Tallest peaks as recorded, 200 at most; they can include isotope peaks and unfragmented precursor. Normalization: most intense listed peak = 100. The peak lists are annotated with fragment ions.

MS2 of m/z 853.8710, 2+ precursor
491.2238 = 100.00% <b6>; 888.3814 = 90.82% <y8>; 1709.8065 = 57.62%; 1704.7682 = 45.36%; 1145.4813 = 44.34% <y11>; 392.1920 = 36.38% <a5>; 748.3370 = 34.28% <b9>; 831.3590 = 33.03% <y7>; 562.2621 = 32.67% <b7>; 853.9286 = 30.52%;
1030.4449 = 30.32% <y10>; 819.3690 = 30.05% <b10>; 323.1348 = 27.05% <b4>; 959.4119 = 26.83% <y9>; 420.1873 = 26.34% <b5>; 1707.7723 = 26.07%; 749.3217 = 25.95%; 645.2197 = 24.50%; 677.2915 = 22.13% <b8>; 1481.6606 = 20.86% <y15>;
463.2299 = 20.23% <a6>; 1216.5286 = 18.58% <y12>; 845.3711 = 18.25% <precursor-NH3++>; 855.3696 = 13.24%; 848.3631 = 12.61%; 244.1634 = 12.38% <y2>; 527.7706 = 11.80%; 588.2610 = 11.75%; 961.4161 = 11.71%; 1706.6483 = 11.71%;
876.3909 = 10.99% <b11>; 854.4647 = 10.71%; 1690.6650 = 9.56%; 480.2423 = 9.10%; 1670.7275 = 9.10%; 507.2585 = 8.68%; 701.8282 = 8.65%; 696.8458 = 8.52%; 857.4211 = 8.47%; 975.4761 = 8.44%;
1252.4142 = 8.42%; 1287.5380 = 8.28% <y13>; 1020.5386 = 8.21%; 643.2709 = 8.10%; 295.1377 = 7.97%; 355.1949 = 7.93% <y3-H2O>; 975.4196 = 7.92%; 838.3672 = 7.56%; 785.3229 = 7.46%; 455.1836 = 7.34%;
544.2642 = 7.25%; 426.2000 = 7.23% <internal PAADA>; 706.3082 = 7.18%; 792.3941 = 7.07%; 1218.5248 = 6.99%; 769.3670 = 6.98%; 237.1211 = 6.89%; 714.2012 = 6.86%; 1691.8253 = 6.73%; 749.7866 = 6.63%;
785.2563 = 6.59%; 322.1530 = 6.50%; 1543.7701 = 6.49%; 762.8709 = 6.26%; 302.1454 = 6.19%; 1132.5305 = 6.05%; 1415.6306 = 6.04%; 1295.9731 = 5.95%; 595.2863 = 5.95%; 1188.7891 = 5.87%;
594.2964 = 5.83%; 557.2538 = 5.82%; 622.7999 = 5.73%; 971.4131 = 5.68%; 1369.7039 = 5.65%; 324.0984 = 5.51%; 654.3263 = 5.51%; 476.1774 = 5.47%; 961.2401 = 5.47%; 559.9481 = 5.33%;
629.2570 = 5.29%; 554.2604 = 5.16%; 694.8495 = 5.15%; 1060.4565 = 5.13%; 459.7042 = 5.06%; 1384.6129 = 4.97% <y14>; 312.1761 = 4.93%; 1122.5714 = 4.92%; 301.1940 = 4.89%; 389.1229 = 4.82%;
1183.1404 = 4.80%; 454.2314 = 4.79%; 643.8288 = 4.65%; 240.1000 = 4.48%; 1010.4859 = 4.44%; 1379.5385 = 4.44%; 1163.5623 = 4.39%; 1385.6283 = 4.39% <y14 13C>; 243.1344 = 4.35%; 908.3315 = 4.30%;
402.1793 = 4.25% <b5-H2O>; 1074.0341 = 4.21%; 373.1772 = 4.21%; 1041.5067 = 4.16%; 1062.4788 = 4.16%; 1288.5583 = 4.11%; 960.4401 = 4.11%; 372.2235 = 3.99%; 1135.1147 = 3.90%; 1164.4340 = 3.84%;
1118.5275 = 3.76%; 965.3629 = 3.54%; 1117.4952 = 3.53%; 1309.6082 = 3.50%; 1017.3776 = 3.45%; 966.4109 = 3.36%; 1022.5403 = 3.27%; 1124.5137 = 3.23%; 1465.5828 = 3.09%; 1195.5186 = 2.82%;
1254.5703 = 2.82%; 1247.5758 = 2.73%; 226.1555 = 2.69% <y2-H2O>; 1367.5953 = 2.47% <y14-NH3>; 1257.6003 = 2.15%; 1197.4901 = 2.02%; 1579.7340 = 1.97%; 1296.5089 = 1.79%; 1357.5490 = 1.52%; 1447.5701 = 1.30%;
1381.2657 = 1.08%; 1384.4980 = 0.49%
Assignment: [Gln->pyro-Glu]-QGGPPAADAAGPDDMEPK - 99%
Chemical formula: C71H107N19O28S
Monoisotopic mass: 1705.7254 Da
Precursor mass error: +1.2 ppm
Intensity explained: 46%
Bonds covered: 10 of 17
Taxon: Homo sapiens
Measured neutral mass: 1705.727 Da
Stretches of unproven order: Q1-G3, P12-E16, P17-K18

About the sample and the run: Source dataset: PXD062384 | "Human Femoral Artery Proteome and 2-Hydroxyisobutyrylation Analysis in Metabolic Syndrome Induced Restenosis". Origin (species): Homo sapiens. The study examines how metabolic syndrome relates to restenosis after stenting in peripheral arterial disease, profiling the proteome and lysine 2-hydroxyisobutyrylation (Khib) in human femoral artery tissue. Whole-proteome and Khib-modified peptide analyses were performed on restenotic vessels from patients with and without metabolic syndrome. Cleaved with trypsin. The experiment used timsTOF Pro as its mass spectrometer. Processing: isotope clusters collapsed and converted to charge 1; other peaks left as measured.